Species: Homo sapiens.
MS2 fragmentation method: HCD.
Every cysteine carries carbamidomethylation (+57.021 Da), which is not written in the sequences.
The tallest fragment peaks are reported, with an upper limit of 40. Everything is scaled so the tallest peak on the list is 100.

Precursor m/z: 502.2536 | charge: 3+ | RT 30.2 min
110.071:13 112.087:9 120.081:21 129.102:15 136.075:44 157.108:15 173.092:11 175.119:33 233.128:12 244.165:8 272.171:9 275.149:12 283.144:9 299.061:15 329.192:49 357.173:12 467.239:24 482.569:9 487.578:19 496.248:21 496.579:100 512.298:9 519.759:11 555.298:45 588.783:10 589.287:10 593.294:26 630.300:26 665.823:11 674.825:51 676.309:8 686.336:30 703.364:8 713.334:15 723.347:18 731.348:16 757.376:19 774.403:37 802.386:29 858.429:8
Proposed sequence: RYFYTAMSRPGR (high)
Modifications: none | Chemical formula: C67H101N21O17S | Monoisotopic mass: 1503.7405 Da | Precursor error: -1.0 ppm | Share of listed intensity explained: 82%
Annotated peaks:
immonium R-17 112.09
immonium F 120.08
immonium Y 136.08
y1-18 157.11
int. TA 173.09
y1 175.12
y3 329.19
b5-18^2 357.17
b3 467.24
parent-18^3 496.25
parent-17^3 496.58
y9^2 519.76
y5-17 555.30
b9^2 588.78
b9^2 isotope 589.29
y10^2 593.29
b4 630.30
b11^2 665.82
y11^2 674.83
y6-17 686.34
y6 703.36
b5-18 713.33
b5 731.35
y7-17 757.38
y7 774.40
b6 802.39
y8-17 858.43